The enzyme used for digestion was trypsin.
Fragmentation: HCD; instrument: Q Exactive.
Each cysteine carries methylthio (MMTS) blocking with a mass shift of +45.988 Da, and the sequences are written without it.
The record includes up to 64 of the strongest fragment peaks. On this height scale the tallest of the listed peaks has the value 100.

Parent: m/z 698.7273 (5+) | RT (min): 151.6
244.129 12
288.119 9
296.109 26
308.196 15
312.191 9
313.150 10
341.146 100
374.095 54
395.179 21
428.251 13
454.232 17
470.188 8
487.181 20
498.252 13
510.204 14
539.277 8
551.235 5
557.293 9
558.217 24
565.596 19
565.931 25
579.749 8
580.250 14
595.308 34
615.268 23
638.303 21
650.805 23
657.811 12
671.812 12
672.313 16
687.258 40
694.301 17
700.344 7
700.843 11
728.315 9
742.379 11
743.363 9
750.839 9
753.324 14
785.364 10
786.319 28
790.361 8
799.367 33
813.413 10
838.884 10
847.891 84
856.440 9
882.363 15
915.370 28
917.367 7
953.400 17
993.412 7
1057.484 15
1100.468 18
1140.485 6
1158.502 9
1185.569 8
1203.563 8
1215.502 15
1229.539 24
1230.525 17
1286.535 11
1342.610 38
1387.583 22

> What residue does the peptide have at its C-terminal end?
Lysine (K).

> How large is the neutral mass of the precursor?
3488.600 Da, from (m/z − 1.00728) × 5.

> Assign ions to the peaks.
296.109  y2+ +CK
395.179  y3+ +V
510.204  y4+ +D
638.303  y5+ +K
753.324  y6+ +D
882.363  y7+ +E
953.400  y8+ +A
1100.468  y9+ +F
1215.502  y10+ +D
1286.535  y11+ +A
1387.583  y12+ +T
694.301  y12++
750.839  y13++ +L
799.367  y14++ +P
847.891  y15++ +P
565.596  y15+++
374.095  b3+ +SHC
487.181  b4+ +I
558.217  b5+ +A
687.258  b6+ +E
786.319  b7+ +V
915.370  b8+ +E
1158.502  b10+ +KD
579.749  b10++
1229.539  b11+ +A
615.268  b11++
1342.610  b12+ +I
671.812  b12++
790.361  y14-H2O++
838.884  y15-H2O++
1140.485  b10-H2O+
244.129  internal-KD
288.119  internal-TAD
308.196  internal-LPP
312.191  internal-PLT
341.146  internal-PEN
428.251  internal-KDAI
454.232  internal-IPEN
498.252  internal-PLTAD
595.308  internal-PPLTAD
565.931  y15+++ M+1
672.313  b12++ M+1

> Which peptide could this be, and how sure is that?
SHCIAEVEKDAIPENLPPLTADFAEDKDVCK
Estimated confidence: very strong

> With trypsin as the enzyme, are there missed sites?
The missed-cleavage count is 2, with no cut after K9 and K27.

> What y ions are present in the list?
y2, y3, y4, y5, y6, y7, y8, y9, y10, y11, y12, y13, y14 and y15.

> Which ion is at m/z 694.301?
At m/z 694.301 the ion is y12++, which denotes the last 12 residues (TADFAEDKDVCK), charge 2+.

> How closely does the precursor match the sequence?
By calculation the m/z is 698.7267, which means an error of +0.8 ppm.